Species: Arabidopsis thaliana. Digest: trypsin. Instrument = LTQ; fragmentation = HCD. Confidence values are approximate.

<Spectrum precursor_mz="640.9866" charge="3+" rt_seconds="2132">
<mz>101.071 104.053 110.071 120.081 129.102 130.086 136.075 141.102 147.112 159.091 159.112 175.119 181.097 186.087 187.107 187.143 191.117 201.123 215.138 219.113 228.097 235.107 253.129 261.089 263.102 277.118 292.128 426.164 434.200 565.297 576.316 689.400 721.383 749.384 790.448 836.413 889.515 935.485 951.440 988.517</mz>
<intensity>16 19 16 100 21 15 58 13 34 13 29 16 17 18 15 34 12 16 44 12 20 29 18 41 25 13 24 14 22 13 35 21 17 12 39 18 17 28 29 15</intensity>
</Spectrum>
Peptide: APGSAAQTNSM(ox)VTLGC(cam)LVK
Estimated probability: 0.80
Also possible: AP(ox)GSAAQTNSMVTLGC(cam)LVK, 0.05
Observed mass: 1919.938 Da
Annotated peaks (top candidate): Q immonium 101.07; M immonium 104.05; y(1)-18 129.10; y(1)-17 130.09; a(2) 141.10; y(1) 147.11; y(5) 576.32; y(6) 689.40; y(7) 790.45; y(8) 889.52